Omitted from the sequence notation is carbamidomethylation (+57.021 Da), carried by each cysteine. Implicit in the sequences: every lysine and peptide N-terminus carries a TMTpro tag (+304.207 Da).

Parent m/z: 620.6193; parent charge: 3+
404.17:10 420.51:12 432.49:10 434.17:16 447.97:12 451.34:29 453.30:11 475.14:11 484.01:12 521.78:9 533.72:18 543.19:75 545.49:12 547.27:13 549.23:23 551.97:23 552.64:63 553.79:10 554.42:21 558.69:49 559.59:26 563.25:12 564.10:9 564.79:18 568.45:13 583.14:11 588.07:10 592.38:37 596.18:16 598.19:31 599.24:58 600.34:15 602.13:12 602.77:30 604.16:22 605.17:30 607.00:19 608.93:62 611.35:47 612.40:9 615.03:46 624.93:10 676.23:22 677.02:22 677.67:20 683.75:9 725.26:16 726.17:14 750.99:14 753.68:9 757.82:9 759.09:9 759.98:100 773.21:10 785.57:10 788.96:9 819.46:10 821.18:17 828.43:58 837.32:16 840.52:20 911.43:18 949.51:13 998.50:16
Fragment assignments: y4 = 554.42 | y5 = 611.35 | y6 = 725.26 | y8 = 949.51 | b4 = 840.52 | b5 = 911.43 | b6 = 998.50 | b7++ = 568.45 | b11++ = 759.98 | b12++ = 828.43 | y10++ or a2 = 592.38 | parent-H2O+++ = 615.03 | y5 M+1 = 612.40
Candidate: EWGYASHNGPDHW
Assignment confidence: 0.99
Modifications: only the fixed ones | Error: +0.7 ppm | Matched intensity: 29% | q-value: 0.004 | Protein match: Carbonic anhydrase 3 (Ca3, P16015) | Location: 4-16 | Precursor neutral mass: 1858.836 Da | Order not shown by the fragments: E1-Y4, P10-D11

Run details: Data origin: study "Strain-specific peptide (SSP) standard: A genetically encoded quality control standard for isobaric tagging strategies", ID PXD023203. Sample organism: Mus musculus. Experimental condition: material: liver; mixed channels: liver from 8 mouse strains (129S1/SvImJ, A/J, C57BL/6J, CAST/EiJ, NOD/ShiLtJ, NZO/HlLtJ, PWK/PhJ, WSB/EiJ). Peptides were generated by digestion with trypsin. Acquired on Orbitrap Eclipse with CID. Expect fragment mass errors of up to 0.5 m/z.